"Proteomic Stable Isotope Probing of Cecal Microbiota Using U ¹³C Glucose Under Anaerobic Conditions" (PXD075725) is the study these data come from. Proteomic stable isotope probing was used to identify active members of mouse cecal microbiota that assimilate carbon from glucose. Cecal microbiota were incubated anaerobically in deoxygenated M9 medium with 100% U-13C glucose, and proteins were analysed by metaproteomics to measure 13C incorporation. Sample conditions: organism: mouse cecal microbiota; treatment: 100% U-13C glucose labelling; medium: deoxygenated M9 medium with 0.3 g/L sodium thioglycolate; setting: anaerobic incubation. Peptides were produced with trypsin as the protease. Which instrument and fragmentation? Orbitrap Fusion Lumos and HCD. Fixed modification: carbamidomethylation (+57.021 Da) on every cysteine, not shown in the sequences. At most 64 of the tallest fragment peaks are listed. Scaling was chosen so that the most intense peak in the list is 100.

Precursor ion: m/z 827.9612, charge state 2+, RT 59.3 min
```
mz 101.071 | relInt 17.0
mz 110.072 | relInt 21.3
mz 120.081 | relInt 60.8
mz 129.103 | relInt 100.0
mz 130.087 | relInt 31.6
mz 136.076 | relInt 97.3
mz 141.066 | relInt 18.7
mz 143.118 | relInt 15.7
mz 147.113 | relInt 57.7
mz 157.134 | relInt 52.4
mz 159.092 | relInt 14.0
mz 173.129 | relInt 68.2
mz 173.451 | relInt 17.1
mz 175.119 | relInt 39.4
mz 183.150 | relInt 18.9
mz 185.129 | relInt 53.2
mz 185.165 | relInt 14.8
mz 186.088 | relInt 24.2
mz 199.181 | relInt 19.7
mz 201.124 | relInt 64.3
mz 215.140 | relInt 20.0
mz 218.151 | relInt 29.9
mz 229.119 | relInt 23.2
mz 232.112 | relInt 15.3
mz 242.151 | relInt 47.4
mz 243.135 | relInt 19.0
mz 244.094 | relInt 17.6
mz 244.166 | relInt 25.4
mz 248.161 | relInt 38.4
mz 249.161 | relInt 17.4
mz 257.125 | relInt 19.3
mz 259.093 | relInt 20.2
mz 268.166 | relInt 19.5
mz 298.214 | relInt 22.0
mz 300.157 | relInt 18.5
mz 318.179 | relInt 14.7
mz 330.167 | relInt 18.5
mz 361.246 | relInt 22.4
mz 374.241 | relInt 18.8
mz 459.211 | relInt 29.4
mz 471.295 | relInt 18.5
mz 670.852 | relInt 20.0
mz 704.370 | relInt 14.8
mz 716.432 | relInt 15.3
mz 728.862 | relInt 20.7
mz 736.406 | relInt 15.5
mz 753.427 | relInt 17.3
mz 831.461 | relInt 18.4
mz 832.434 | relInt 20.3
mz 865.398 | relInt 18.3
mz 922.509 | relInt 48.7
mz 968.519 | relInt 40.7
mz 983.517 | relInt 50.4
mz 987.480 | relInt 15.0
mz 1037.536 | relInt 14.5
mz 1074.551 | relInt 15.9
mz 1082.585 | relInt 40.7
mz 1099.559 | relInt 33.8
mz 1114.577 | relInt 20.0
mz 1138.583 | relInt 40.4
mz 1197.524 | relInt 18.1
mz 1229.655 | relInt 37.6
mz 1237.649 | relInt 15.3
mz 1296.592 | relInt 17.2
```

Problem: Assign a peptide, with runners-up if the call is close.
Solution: ALLQFVTEHEIGVAK
ID confidence: 99%

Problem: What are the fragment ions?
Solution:
101.07 → imm Q
110.07 → imm H
120.08 → imm F
129.10 → y1-H2O
130.09 → y1-NH3
147.11 → y1
157.13 → a2
185.13 → b2
201.12 → y2-NH3
218.15 → y2
298.21 → b3
300.16 → int. EIG
374.24 → y4
670.85 → y12-NH3²⁺
736.41 → y7-NH3
753.43 → y7
983.52 → y9
1082.59 → y10
1229.66 → y11
Further peaks fit a co-eluting peptide: TVEEVMHDAANVLTK (2+, m/z 828.92): y2 248.16, b3 330.17, y3 361.25, b4 459.21, y7 716.43, y8 831.46, y9 968.52, y10 1099.56, b11 1197.52, b12 1296.59